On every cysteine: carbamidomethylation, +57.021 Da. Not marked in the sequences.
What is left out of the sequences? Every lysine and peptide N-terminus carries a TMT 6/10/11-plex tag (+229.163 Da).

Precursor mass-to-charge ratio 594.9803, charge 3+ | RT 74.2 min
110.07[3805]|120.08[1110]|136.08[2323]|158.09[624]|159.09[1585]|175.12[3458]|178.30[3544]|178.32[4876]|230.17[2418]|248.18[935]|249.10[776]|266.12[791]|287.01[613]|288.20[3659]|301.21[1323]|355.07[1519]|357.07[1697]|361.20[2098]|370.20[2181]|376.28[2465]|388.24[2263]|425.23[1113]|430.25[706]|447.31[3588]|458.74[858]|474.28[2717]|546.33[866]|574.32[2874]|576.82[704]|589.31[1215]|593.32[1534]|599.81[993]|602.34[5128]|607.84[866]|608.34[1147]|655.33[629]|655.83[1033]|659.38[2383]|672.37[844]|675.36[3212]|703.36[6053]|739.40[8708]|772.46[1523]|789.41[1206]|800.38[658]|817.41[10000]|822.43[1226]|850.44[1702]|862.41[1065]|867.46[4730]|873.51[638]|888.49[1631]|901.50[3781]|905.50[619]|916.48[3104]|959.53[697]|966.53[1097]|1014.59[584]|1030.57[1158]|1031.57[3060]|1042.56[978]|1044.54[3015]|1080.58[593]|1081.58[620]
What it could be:
#1 ASWENVQHQIWR (high)
Modified residues: only the fixed ones
Formula: C78[13C]4H120N23[15N]O21
Calculated mass: 1781.9164 Da
Precursor error: +1.5 ppm
Intensity explained: 58%
Cleavages seen: 11 of 11
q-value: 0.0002
Peak labels: b(5) = 817.41, y(5) = 739.40, b(4) = 703.36, y(4) = 602.34, y(6) = 867.46, H immonium = 110.07, y(1) = 175.12, a(4) = 675.36, b(6) = 916.48, b(7) = 1044.54, b(3) = 574.32, y(3) = 474.28, whole tag = 230.17, b(2) = 388.24, y(5)^2 = 370.20, y(2) = 361.20, y(6)-NH3 = 850.44, W immonium = 159.09, b(1) = 301.21, precursor-NH3^3 = 589.31, a(5) = 789.41, y(7) = 966.53, a(3) = 546.33, int QH = 266.12, b(5)-NH3 = 800.38, b(9)^2 = 655.33, y(1)-NH3 = 158.09, y(8)+i = 1081.58, y(8) = 1080.58
Further peaks fit a co-eluting peptide: AGMGLIELR, charge 2, m/z 594.85; its peaks: y(2) = 288.20, b(5) = 659.38, b(6) = 772.46, b(7) = 901.50, b(8) = 1014.59

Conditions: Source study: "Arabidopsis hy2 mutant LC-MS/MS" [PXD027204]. Derived from Arabidopsis thaliana. Seedlings lysed in urea/SDS buffer, FASP digestion, TMT6 labelling, offline pre-fractionation on Ultimate 3000, nano-LC-MS/MS on Orbitrap Fusion Lumos with EASY-nLC; Proteome Discoverer 2.1 and Scaffold Q+. Sample conditions: strain: Col-4; material: seedlings; genotype: wild type; medium: half-strength Murashige and Skoog, 1% sucrose, agar; fraction: 5. For digestion, trypsin was used. The spectra come from Orbitrap Fusion Lumos, and fragmentation was by HCD.